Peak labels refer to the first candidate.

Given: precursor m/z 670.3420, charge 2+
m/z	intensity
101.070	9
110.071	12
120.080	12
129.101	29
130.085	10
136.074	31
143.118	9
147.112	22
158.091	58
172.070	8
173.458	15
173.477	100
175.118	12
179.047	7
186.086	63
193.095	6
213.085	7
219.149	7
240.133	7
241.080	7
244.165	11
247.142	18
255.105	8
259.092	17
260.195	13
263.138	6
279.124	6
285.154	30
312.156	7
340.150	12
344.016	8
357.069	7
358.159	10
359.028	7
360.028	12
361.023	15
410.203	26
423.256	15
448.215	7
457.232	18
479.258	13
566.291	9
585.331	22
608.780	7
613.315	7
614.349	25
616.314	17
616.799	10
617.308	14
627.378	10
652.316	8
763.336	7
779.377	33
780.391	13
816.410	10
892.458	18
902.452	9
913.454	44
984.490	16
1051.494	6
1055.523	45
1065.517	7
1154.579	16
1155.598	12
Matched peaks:
  147.112 y1 +K
  479.258 y4 +GFQ
  616.314 y5 +H
  779.377 y6 +Y
  892.458 y7 +I
  1055.523 y8 +Y
  1154.579 y9 +V
  613.315 y10²⁺ +A
  186.086 b2 +(+57.02)-GA
  285.154 b3 +V
  448.215 b4 +Y
  1065.517 b9
  129.101 y1-H2O
  130.085 y1-NH3
  158.091 a2
  101.070 imm(Q)
  110.071 imm(H)
  120.080 imm(F)
  136.074 imm(Y)
Candidate: (+57.02)-GAVYIYHGFQK 0.70
Observed mass: 1338.669 Da

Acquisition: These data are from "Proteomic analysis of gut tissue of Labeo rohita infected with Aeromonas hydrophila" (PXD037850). Organism of origin: Labeo rohita. Conditions of this sample: material: intestine tissue; treatment: vehicle (PBS injection); time: 48 hours post infection. Digest: trypsin. Mass spectrometer Orbitrap Fusion, fragmentation HCD.